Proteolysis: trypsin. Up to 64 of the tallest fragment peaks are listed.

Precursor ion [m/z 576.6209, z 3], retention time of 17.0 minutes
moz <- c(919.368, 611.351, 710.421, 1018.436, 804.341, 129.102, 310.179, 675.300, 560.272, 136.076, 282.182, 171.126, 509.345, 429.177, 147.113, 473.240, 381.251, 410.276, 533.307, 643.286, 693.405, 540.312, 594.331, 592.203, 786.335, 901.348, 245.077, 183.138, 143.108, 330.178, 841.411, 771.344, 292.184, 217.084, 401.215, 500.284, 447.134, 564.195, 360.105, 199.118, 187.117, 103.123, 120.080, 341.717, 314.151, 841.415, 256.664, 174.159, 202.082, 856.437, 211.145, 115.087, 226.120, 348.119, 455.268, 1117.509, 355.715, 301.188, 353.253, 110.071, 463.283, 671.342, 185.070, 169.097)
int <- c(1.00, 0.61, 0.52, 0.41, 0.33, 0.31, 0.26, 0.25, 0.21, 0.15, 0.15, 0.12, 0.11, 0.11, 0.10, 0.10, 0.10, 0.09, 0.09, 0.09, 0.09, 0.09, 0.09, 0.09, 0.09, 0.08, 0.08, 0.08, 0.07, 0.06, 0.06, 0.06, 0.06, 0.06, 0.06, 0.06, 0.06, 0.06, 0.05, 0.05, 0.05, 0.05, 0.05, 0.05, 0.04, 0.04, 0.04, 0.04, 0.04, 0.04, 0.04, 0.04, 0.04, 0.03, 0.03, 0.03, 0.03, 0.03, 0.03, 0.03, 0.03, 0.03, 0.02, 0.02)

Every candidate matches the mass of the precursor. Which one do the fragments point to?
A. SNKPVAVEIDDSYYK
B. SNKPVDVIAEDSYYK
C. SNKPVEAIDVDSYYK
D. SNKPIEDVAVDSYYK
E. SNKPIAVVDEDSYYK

The answer is E. Number of matched b and y ions: 7 for A, 8 for B, 7 for C, 8 for D and 15 for E.

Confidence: 99%
Peaks accounted for:
129.102	y(1)-H2O
136.076	immonium Y
147.113	y(1)
202.082	b(2)
211.145	internal PI
217.084	internal DE-CO
245.077	internal DE
282.182	internal PIA
310.179	y(2)
330.178	b(3)
355.715	b(7)++
360.105	internal DED
381.251	internal PIAV
410.276	internal KPIA
447.134	internal DEDS
473.240	y(3)
540.312	b(5)
560.272	y(4)
594.331	b(6)-NH3
611.351	b(6)
675.300	y(5)
710.421	b(7)
786.335	y(6)-H2O
804.341	y(6)
919.368	y(7)
1018.436	y(8)
1117.509	y(9)